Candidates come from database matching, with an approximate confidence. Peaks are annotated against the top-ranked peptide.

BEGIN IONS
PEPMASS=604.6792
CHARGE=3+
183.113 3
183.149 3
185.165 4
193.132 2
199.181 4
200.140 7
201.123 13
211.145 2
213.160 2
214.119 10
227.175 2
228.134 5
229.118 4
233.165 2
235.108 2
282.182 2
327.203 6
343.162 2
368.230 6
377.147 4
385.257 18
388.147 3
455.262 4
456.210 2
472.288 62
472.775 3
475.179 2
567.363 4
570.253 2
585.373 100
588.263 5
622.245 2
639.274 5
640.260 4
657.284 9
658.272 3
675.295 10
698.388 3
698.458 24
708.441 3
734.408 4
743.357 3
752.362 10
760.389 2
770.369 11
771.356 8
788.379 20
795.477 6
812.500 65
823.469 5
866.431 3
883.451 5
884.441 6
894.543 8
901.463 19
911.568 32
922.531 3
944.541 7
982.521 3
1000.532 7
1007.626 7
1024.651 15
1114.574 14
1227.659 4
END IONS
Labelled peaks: 183.113 (b2-H2O) | 183.149 (internal PI-CO) | 185.165 (internal IV-CO) | 193.132 (y3 2+) | 199.181 (internal LI-CO) | 201.123 (b2) | 211.145 (internal PI) | 213.160 (internal IV) | 214.119 (internal VN) | 227.175 (internal LI) | 228.134 (y4-NH3 2+) | 327.203 (internal IVN) | 368.230 (y3-NH3) | 385.257 (y3) | 388.147 (internal SGEN) | 455.262 (y4-NH3) | 456.210 (b5-H2O) | 472.288 (y4) | 567.363 (y5-H2O) | 570.253 (b6-H2O) | 585.373 (y5) | 588.263 (b6) | 657.284 (b7-H2O) | 658.272 (b7-NH3) | 675.295 (b7) | 698.458 (y6) | 760.389 (a8) | 770.369 (b8-H2O) | 771.356 (b8-NH3) | 788.379 (b8) | 795.477 (y7-NH3) | 812.500 (y7) | 883.451 (b9-H2O) | 884.441 (b9-NH3) | 894.543 (y8-NH3) | 901.463 (b9) | 911.568 (y8) | 982.521 (b10-H2O) | 1000.532 (b10) | 1007.626 (y9-NH3) | 1024.651 (y9) | 1114.574 (b11) | 1227.659 (b12)
Rank 1: LSSGENSLIVNILSPIR
Probability: 99%
Error: +0.3 ppm
Matched intensity: 87%
Bond coverage: 10 of 16
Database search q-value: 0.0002
Organism: Saccharomyces cerevisiae
Precursor neutral mass: 1811.016 Da

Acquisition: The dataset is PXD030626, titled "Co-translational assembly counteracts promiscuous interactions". Biological source: Saccharomyces cerevisiae. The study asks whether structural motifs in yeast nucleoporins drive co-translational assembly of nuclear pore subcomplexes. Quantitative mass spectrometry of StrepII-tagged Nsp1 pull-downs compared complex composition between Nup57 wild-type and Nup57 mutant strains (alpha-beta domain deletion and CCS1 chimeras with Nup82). Sample conditions: material: affinity pull-down eluate. Proteolysis was carried out with trypsin. Analysis was carried out on Orbitrap Fusion Lumos. Peaks come from MaxQuant's processed lists, in which most multiply charged fragments are given as 1+.